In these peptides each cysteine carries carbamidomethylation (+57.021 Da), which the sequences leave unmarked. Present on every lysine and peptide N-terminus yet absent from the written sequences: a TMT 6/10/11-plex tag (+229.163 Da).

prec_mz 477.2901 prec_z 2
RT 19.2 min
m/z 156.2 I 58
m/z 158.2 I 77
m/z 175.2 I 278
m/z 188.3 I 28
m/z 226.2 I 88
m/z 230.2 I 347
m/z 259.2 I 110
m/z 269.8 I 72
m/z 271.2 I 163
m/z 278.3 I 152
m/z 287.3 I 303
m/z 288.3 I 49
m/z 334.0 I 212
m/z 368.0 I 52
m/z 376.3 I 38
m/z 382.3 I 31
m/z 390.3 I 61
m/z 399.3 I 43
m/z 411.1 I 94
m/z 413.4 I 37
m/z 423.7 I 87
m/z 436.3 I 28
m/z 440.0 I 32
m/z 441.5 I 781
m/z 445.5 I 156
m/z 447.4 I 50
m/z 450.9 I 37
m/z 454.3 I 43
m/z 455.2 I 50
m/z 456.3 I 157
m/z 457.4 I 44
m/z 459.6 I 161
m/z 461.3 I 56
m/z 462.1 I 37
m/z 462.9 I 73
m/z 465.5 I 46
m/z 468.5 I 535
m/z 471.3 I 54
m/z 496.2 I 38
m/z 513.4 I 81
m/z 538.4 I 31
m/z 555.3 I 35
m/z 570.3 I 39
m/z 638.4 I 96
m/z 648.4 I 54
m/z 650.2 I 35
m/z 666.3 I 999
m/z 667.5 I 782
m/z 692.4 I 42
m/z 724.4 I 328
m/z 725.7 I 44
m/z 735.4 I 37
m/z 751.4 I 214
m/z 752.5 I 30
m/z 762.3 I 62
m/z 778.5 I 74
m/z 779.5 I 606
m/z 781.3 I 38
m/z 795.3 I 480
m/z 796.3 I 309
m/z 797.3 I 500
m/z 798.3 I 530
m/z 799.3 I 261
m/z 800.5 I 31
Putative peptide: GPGPQLR [99%]
Modified residues: only the fixed ones; Calculated mass: 952.5657 Da; Precursor error: -0.1 ppm; Intensity explained: 47%; Bonds covered: 6 of 6; Protein: Chromogranin-A (CHGA, P10645); Stretches of unproven order: none
Peak annotations: y1 = 175.2; y2 = 288.3; y4 = 513.4; y5 = 570.3; y6 = 667.5; b1 = 287.3; b3 = 441.5; b4 = 538.4; b5 = 666.3; b6 = 779.5; y1-NH3 = 158.2; y2-NH3 = 271.2; y3-NH3 = 399.3; b5-H2O = 648.4; a1 = 259.2; a3 = 413.4; prec-H2O^2+ = 468.5

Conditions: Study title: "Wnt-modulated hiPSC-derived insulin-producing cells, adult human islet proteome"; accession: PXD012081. The sample derives from Homo sapiens. Sample conditions: run type: fraction series; material: hiPSC-derived pancreatic endocrine cells and adult pancreatic islets (mixed in TMT pool); extract: basic pH reversed-phase peptide fraction. Protease used: trypsin. Fragmentation: CID; instrument: Orbitrap Fusion. Fragment masses are of low resolution, good to about 0.5 m/z.